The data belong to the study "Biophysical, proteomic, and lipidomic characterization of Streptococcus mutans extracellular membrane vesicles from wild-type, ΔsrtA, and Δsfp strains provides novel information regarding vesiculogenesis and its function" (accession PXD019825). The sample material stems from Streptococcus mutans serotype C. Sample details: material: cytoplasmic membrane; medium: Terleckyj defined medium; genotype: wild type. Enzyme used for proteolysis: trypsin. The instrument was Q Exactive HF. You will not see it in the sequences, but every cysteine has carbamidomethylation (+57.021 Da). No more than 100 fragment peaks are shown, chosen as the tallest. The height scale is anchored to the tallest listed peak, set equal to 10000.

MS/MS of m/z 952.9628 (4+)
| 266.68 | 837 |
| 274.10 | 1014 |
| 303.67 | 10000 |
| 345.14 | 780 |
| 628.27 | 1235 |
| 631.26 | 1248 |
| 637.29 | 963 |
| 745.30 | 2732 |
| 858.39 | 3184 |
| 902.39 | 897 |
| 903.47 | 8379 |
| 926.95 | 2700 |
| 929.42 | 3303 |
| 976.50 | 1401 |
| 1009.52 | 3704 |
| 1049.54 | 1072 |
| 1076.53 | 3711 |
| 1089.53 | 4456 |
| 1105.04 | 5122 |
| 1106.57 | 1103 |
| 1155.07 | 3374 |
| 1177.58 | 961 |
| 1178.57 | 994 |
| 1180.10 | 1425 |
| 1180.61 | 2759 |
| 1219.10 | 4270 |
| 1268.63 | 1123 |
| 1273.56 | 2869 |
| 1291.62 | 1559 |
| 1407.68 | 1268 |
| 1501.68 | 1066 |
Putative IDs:
1. HCYGINLATGDAVEVGEAVGTIAAQSIGEPGTQLTMR + a sodium ion in place of a proton (+21.982 Da) (site open), low, 40%
Observed mass: 3807.822 Da
Explained peaks: internal-TGD 274.10, internal-ATGD 345.14, b12-H2O(2+) 628.27, b5 631.26, b12(2+) 637.29, b6 745.30, b7 858.39, y8 903.47, y18(2+) 926.95, b8 929.42, y19(2+) 976.50, y21(2+) 1076.53, y22(2+) 1105.04, y24(2+) 1219.10, y25(2+) 1268.63, b12 1273.56, b14 1501.68